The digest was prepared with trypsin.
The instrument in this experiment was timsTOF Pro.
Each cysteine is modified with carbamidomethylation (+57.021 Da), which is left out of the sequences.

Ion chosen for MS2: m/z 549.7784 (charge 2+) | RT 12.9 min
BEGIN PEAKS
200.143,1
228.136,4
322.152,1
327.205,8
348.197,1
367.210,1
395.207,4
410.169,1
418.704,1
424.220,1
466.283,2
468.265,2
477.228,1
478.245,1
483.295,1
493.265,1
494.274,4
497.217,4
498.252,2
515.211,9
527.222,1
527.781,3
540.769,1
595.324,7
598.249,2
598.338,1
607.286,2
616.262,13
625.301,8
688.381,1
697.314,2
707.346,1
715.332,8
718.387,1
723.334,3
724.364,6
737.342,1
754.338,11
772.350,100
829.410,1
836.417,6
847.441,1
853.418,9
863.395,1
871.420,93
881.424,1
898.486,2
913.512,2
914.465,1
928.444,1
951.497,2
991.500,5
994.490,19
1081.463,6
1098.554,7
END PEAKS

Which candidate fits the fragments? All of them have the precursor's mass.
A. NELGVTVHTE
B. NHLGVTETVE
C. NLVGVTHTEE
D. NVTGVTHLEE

Option C: NLVGVTHTEE. Matched b and y ion counts: 1 for A, 3 for B, 9 for C and 1 for D.

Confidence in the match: 99%
Peak identities:
515.211,y4+
616.262,y5+
715.332,y6+
772.350,y7+
871.420,y8+
228.136,b2+
327.205,b3+
483.295,b5+
951.497,b9+
598.249,y5-H2O+
697.314,y6-H2O+
754.338,y7-H2O+
853.418,y8-H2O+
200.143,a2+
540.769,precursor-H2O++
1098.554,precursor+
395.207,int(GVTH)